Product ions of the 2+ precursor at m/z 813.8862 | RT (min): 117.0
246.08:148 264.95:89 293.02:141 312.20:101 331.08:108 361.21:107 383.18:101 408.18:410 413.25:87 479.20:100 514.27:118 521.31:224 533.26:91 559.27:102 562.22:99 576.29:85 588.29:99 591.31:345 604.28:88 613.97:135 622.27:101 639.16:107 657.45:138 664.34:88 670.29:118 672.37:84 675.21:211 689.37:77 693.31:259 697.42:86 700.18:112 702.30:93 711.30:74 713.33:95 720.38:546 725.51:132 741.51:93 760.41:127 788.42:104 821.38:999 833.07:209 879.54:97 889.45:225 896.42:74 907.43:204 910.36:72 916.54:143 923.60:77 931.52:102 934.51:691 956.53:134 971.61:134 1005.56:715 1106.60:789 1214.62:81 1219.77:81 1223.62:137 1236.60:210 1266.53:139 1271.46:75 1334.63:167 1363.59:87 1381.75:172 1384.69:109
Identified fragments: 246.08 -> y2; 361.21 -> y3; 591.31 -> y5; 720.38 -> y6; 821.38 -> y7; 934.51 -> y8; 1005.56 -> y9; 1106.60 -> y10; 1219.77 -> y11; 1334.63 -> y12; 293.02 -> b2; 408.18 -> b3; 521.31 -> b4; 622.27 -> b5; 693.31 -> b6; 907.43 -> b8; 1266.53 -> b11; 1381.75 -> b12; 702.30 -> y6-H2O; 604.28 -> b5-H2O; 788.42 -> b7-H2O; 889.45 -> b8-H2O; 1363.59 -> b12-H2O
Best candidate: YEDLTALTETEDAR, 0.99
PTMs: none; Chemical formula: C68H107N17O29; Theoretical neutral mass: 1625.7421 Da; Error: +9.7 ppm; From protein: Transmembrane protein, putative (CGC20_31925, A0A3S7WVR1); Residues: 194-207; Observed mass: 1625.758 Da; Order not shown by the fragments: Y1-E2, T10-E11, A13-R14

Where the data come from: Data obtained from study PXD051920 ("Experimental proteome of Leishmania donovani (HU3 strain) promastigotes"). The sample was prepared from Leishmania donovani. Sample conditions: strain: HU3; material: promastigote cells; time: mid-logarithmic growth phase; medium: RPMI with 10% fetal bovine serum and hemin. Proteins were subjected to digestion with trypsin. Data acquired on LTQ Orbitrap Velos. Expect fragment mass errors of up to 0.5 m/z.